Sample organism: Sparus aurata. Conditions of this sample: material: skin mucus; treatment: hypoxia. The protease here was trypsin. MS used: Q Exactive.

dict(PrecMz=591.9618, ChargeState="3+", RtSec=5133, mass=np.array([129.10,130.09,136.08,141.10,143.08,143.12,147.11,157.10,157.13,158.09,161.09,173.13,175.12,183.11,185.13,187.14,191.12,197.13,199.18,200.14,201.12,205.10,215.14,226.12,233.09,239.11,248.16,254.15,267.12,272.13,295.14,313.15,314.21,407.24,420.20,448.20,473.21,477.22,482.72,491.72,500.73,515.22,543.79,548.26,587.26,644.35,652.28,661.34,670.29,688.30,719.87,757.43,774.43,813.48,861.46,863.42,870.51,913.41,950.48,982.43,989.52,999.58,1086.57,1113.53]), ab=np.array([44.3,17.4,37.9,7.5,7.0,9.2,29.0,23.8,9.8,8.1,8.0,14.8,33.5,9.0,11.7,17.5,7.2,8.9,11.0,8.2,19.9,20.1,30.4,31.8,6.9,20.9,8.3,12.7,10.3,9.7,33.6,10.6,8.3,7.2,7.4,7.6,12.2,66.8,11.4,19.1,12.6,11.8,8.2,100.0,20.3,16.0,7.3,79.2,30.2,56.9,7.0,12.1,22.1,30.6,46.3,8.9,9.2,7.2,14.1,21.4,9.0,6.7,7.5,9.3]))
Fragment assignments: 136.08 (imm(Y)) | 157.13 (internal LA-CO) | 158.09 (y1-NH3) | 173.13 (internal SL-CO) | 175.12 (y1) | 183.11 (internal SL-H2O) | 185.13 (internal LA) | 201.12 (internal SL) | 226.12 (internal PQ) | 239.11 (b2) | 272.13 (y2-NH3) | 295.14 (internal NTP-H2O) | 313.15 (internal NTP) | 314.21 (internal SLL) | 420.20 (y3) | 448.20 (b8-H2O(2+)) | 473.21 (b4) | 477.22 (y4) | 491.72 (b9-H2O(2+)) | 500.73 (b9(2+)) | 543.79 (y10(2+)) | 548.26 (y5) | 587.26 (b5) | 661.34 (y6) | 670.29 (b6-H2O) | 688.30 (b6) | 774.43 (y7) | 861.46 (y8) | 913.41 (b8) | 982.43 (b9-H2O) | 989.52 (y9) | 1086.57 (y10) | 1113.53 (b10)
Assignment: HTYANTPQSLLAGMNR, 99%
Modifications: none
Formula: C75H120N24O24S
Monoisotopic mass: 1772.8628 Da
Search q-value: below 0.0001
Species: Sparus aurata
Order not fixed by the main ion series: H1-T2, Y3-A4, M14-N15